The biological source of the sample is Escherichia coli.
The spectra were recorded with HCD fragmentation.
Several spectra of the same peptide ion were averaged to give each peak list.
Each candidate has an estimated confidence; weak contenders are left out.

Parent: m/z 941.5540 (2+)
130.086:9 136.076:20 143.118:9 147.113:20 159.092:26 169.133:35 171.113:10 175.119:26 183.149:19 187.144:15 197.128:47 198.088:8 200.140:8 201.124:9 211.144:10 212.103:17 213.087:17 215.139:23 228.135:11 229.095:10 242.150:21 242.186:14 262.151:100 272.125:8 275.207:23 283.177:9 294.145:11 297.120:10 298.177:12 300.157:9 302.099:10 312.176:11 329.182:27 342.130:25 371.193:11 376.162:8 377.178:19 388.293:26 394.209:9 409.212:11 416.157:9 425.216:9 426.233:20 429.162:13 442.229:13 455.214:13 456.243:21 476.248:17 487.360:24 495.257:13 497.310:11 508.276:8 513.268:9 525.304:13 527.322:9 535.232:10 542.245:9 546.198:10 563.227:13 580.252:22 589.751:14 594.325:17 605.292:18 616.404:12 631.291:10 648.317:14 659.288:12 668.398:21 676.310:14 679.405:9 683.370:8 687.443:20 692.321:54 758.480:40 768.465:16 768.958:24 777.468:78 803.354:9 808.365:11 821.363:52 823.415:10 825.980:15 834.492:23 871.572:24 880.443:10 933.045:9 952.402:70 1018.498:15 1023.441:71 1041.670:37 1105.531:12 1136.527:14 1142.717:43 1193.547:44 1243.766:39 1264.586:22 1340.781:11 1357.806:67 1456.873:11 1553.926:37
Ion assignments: 147.113 y1 +K, 275.207 y2 +K, 388.293 y3 +L, 487.360 y4 +V, 616.404 y5 +E, 687.443 y6 +A, 758.480 y7 +A, 871.572 y8 +I, 1041.670 y10 +VA, 1142.717 y11 +T, 1243.766 y12 +T, 1357.806 y13 +N, 679.405 y13 2+, 1456.873 y14 +V, 1553.926 y15 +P, 777.468 y15 2+, 834.492 y16 2+ +N, 215.139 b2 +IT, 329.182 b3 +N, 426.233 b4 +P, 525.304 b5 +V, 130.086 y1-NH3, 1340.781 y13-NH3, 768.465 y15-H2O 2+, 768.958 y15-NH3 2+, 825.980 y16-NH3 2+, 197.128 b2-H2O, 409.212 b4-NH3, 508.276 b5-NH3, 187.144 a2, 497.310 a5, 933.045 precursor-NH3 2+, 272.125 int. AAE, 300.157 int. AEV, 371.193 int. AAEV, 425.216 int. NPVN, 513.268 int. PVNTT
Peptide call: ITNPVNTTVAIAAEVLKK (prob. 99%)
Chemical formula: C84H148N22O26
Calculated monoisotopic mass: 1881.0935 Da
Backbone bonds with an ion: 15 of 17
Species: Escherichia coli
Stretches of unproven order: I1-T2, V9-A10